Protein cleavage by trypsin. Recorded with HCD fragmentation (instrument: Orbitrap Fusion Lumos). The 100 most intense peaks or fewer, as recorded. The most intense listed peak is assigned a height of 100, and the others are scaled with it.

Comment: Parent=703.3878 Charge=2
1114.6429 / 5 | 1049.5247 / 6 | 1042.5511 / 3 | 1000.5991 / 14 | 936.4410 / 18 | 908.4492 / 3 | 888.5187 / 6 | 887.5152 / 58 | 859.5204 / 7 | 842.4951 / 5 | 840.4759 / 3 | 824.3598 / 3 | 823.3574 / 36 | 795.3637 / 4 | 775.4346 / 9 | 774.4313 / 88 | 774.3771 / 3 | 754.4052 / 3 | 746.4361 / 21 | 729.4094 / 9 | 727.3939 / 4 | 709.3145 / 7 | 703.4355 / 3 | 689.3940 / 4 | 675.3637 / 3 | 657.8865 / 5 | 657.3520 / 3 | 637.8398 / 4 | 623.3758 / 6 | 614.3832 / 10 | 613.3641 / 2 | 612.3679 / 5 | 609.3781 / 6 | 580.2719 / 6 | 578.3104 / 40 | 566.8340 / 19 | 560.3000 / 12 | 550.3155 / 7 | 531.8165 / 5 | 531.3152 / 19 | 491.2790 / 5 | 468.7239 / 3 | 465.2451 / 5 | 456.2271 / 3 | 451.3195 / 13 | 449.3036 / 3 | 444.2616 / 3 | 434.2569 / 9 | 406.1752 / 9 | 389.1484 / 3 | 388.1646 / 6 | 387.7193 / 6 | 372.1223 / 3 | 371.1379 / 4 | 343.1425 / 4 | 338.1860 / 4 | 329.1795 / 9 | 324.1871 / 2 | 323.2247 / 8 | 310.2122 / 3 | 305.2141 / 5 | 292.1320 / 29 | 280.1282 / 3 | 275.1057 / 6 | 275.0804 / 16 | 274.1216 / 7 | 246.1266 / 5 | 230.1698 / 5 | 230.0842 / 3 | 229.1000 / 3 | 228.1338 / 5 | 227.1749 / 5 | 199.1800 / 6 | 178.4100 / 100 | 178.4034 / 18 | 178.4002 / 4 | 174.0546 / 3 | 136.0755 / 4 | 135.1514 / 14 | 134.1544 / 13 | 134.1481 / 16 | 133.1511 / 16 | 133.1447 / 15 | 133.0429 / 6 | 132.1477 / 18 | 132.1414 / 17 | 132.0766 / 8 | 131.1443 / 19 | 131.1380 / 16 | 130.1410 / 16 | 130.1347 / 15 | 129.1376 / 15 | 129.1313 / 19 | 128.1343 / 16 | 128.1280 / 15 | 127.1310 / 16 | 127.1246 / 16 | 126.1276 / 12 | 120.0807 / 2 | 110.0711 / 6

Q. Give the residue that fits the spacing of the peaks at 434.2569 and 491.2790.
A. The spacing of 57.0221 matches glycine (G), whose residue mass is 57.0215.

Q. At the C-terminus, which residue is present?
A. Leucine or isoleucine, symbol L/I.

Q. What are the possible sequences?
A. (+304.21)-EGSPVLLNC(+57.02)L - secure

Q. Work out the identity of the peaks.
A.
| m/z | ion |
|---|---|
| 774.4313 | b5 |
| 887.5152 | b6 |
| 578.3104 | b3 |
| 292.1320 | y2 |
| 746.4361 | a5 |
| 131.1443 | reporter ion |
| 129.1313 | reporter ion |
| 132.1477 | reporter ion |
| 132.1414 | reporter ion |
| 127.1310 | reporter ion |
| 127.1246 | reporter ion |
| 130.1410 | reporter ion |
| 133.1511 | reporter ion |
| 128.1343 | reporter ion |
| 131.1380 | reporter ion |
| 134.1481 | reporter ion |
| 130.1347 | reporter ion |
| 129.1376 | reporter ion |
| 128.1280 | reporter ion |
| 133.1447 | reporter ion |
| 1000.5991 | b7 |
| 135.1514 | reporter ion |
| 134.1544 | reporter ion |
| 126.1276 | reporter ion |
| 560.3000 | b3-H2O |
| 434.2569 | b1 |
| 406.1752 | y3 |
| 775.4346 | b5 M+1 |
| 859.5204 | a6 |
| 550.3155 | a3 |
| 274.1216 | y2-H2O |
| 888.5187 | b6 M+1 |
| 133.0429 | immonium C(cam) |
| 388.1646 | y3-H2O |
| 491.2790 | b2 |
| 305.2141 | intact tag |
| 1114.6429 | b8 |
| 389.1484 | y3-NH3 |
| 675.3637 | b4 |
| 657.3520 | b4-H2O |
| 310.2122 | int. PVL |